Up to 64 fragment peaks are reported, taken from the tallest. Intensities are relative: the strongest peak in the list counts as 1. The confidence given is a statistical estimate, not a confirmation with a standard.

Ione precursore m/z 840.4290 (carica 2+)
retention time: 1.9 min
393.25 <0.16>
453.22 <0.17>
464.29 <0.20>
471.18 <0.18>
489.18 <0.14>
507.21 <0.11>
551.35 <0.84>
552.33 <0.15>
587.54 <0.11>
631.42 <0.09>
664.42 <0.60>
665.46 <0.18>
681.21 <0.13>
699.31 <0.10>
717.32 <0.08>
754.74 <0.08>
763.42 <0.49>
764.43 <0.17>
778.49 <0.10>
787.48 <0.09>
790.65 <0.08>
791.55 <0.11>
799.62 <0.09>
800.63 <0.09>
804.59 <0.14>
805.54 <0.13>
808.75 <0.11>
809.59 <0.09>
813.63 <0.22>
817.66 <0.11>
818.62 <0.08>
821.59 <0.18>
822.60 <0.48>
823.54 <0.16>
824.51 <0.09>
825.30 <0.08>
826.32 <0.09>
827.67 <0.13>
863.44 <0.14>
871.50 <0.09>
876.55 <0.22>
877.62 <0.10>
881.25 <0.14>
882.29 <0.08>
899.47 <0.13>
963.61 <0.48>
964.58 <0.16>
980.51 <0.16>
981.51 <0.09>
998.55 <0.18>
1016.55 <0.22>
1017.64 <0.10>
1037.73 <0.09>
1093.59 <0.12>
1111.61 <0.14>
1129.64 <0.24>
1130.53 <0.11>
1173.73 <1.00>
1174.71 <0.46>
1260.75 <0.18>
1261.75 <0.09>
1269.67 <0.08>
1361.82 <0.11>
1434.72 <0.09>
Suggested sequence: (ac)-EM(ox)TSPLSLVISAFAR (0.80); anything else (0.20)
Interpreted peaks:
1173.73: y11
551.35: y5
664.42: y6
763.42: y7
963.61: y9
1174.71: y11 13C
1129.64: b10
1016.55: b9
876.55: y8
464.29: y4
665.46: y6 13C
1260.75: y12
998.55: b9-H2O
764.43: y7 13C
393.25: y3
964.58: y9 13C
552.33: y5 13C
1111.61: b10-H2O
489.18: b4-H2O
899.47: b8-H2O
587.54: y11++
1361.82: y13
507.21: b4
1130.53: b10 13C
699.31: b6-H2O
1017.64: b9 13C
877.62: y8 13C
1261.75: y12 13C
1434.72: b13
1269.67: b12-H2O
717.32: b6

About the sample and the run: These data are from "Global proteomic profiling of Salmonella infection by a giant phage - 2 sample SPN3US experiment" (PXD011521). The sample was digested using trypsin. MS/MS acquired on LTQ Orbitrap Velos. MS2 resolution: low (0.5 m/z tolerance).